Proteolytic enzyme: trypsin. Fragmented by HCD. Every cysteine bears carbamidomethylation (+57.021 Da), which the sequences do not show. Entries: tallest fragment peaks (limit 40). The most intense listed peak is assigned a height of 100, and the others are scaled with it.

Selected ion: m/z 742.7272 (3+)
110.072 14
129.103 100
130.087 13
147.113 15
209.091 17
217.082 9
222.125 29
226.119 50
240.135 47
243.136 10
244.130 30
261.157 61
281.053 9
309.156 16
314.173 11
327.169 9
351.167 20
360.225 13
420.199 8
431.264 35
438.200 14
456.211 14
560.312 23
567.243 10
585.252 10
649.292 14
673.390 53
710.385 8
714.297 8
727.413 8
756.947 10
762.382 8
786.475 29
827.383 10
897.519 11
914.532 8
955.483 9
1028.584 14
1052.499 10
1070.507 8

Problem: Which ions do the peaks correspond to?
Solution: 147.113 y1+ +K, 261.157 y2+ +N, 360.225 y3+ +V, 431.264 y4+ +A, 560.312 y5+ +E, 673.390 y6+ +L, 786.475 y7+ +L, 914.532 y8+ +Q, 1028.584 y9+ +N, 756.947 y13++, 240.135 b2+ +[Gln->pyro-Glu]-QK, 327.169 b3+ +S, 456.211 b4+ +E, 585.252 b5+ +E, 714.297 b6+ +E, 827.383 b7+ +L, 955.483 b8+ +K, 1070.507 b9+ +D, 129.103 y1-H2O+, 130.087 y1-NH3+, 244.130 y2-NH3+, 897.519 y8-NH3+, 222.125 b2-H2O+, 309.156 b3-H2O+, 438.200 b4-H2O+, 567.243 b5-H2O+, 1052.499 b9-H2O+, 217.082 internal SE, 243.136 internal EL, 314.173 internal LEA

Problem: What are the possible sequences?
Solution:
1. [Gln->pyro-Glu]-QKSEEELKDKNQLLEAVNK [high]